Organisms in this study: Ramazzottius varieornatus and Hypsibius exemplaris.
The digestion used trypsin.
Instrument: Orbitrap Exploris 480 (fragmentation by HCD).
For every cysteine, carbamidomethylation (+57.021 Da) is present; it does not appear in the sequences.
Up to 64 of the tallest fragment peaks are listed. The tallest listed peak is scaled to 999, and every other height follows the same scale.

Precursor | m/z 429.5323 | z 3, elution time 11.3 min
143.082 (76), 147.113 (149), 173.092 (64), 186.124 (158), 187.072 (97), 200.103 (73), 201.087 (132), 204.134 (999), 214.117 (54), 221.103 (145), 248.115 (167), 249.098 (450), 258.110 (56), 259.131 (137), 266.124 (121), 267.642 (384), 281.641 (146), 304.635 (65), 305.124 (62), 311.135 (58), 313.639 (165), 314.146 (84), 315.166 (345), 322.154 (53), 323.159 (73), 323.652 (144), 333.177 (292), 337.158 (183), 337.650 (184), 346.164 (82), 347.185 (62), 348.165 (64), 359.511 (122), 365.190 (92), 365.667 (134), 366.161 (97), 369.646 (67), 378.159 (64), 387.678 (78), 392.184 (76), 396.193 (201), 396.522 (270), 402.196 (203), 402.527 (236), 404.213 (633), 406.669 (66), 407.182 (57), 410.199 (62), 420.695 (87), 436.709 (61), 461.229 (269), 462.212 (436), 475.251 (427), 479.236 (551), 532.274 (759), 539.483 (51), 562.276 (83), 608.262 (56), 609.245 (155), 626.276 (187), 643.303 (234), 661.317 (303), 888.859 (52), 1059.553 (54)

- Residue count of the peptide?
  It has 13 residues.

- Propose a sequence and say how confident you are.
  QHVGGM[Oxidation]EGAAEGK
Confidence: 99%

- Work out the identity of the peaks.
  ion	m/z
int AA	143.082
y1	147.113
int AE-CO	173.092
y2-H2O	186.124
int EG	187.072
int GAA	200.103
int AE	201.087
y2	204.134
int VGG	214.117
b2-H2O	248.115
b2-NH3	249.098
int EGA	258.110
b2	266.124
b6-H2O++	304.635
b6-NH3++	305.124
b6++	313.639
y3-H2O	315.166
y7-H2O++	322.154
y3	333.177
b3-H2O	347.185
b3-NH3	348.165
b3	365.190
b7-NH3++	369.646
b7++	378.159
y4	404.213
b8++	406.669
b5-H2O	461.229
b5-NH3	462.212
y5	475.251
b5	479.236
y6	532.274
b6-CH4SO	562.276
b6-H2O	608.262
b6-NH3	609.245
b6	626.276
y7-H2O	643.303
y7	661.317

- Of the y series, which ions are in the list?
  y1, y2, y3, y4, y5, y6 and y7.